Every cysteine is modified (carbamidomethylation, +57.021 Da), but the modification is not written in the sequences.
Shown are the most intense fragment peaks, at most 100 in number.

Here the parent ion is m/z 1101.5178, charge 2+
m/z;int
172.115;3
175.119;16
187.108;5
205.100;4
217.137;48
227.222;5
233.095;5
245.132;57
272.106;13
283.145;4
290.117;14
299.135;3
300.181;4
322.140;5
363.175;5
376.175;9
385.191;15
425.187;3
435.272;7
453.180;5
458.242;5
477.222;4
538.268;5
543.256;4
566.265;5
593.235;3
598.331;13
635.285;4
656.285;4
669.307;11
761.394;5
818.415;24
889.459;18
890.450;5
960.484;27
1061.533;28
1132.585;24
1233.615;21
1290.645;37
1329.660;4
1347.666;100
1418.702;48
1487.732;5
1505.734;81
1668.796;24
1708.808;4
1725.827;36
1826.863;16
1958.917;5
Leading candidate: MLMTGYSAGGTATAAGYYFLR [firm]
PTMs: none
Chemical formula: C99H148N24O29S2
Monoisotopic mass: 2201.0285 Da
Error: -3.4 ppm
Intensity explained: 88%
Bonds covered: 18 of 20
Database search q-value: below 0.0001
Protein match: Pectinacetylesterase (MXAN_5485, Q1D145)
Species: Myxococcus xanthus
Measured neutral mass: 2201.021 Da
Residues whose order the peaks leave open: M1-L2, F19-L20
Peak annotations: 175.119 is y1, 205.100 is MT-CO internal, 217.137 is a2, 233.095 is MT internal, 245.132 is b2, 272.106 is MTG-H2O internal, 290.117 is MTG internal, 322.140 is TGY internal, 376.175 is b3, 435.272 is y3, 453.180 is MTGY internal, 477.222 is b4, 598.331 is y4, 761.394 is y5, 818.415 is y6, 889.459 is y7, 960.484 is y8, 1061.533 is y9, 1132.585 is y10, 1233.615 is y11, 1290.645 is y12, 1329.660 is y13-H2O, 1347.666 is y13, 1418.702 is y14, 1487.732 is y15-H2O, 1505.734 is y15, 1668.796 is y16, 1708.808 is y17-NH3, 1725.827 is y17, 1826.863 is y18

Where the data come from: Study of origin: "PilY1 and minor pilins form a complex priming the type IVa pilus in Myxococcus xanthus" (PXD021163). The sample originates from Myxococcus xanthus DK 1622. Protein digestion was performed with trypsin. Spectra from Q Exactive.